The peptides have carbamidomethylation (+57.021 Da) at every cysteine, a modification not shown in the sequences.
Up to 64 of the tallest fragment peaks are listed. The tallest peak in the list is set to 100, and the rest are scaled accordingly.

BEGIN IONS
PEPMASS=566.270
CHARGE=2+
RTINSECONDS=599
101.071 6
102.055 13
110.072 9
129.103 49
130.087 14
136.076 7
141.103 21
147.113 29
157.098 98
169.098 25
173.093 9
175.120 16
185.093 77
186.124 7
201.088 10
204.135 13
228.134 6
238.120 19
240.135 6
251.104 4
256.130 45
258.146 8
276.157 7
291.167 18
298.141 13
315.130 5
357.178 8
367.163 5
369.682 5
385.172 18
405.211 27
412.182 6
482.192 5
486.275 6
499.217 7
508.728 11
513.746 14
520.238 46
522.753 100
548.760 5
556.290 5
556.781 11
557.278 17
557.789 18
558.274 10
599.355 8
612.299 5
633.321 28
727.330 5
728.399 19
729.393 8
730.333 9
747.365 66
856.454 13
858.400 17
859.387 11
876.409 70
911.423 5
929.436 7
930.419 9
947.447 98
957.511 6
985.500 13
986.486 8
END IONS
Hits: {"SPAENIDNSGK": 0.99}
PTMs: none
Matched intensity: 82%
Backbone bonds with an ion: 10 of 10
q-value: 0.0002
Taxon: Mus musculus
Order not fixed by the main ion series: none
Peak assignments: [(522.753, "y10++"), (947.447, "y9+"), (157.098, "a2+"), (185.093, "b2+"), (876.409, "y8+"), (747.365, "y7+"), (129.103, "y1-H2O+"), (520.238, "y5+"), (256.130, "b3+"), (147.113, "y1+"), (633.321, "y6+"), (405.211, "y4+"), (169.098, "int PA"), (141.103, "int PA-CO"), (238.120, "b3-H2O+"), (385.172, "b4+"), (291.167, "y3+"), (858.400, "y8-H2O+"), (130.087, "y1-NH3+"), (513.746, "y10-H2O++"), (298.141, "int PAE"), (102.055, "imm. E"), (204.135, "y2+"), (859.387, "y8-NH3+"), (201.088, "int AE"), (730.333, "y7-NH3+"), (173.093, "int AE-CO"), (930.419, "y9-NH3+"), (357.178, "a4+"), (499.217, "b5+"), (186.124, "y2-H2O+"), (929.436, "y9-H2O+"), (228.134, "a3+"), (412.182, "int PAEN"), (315.130, "int AEN"), (612.299, "b6+"), (727.330, "b7+"), (367.163, "b4-H2O+"), (482.192, "b5-NH3+")]

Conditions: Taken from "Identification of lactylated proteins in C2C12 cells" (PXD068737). Species sampled: Mus musculus. Sample conditions: strain: C2C12; material: cells; treatment: lactate; dose: 50 mM; extract: anti-lactyl-lysine immunoprecipitation. The enzyme used for digestion was trypsin. Fragment spectra were generated by HCD and measured on Orbitrap Exploris 480.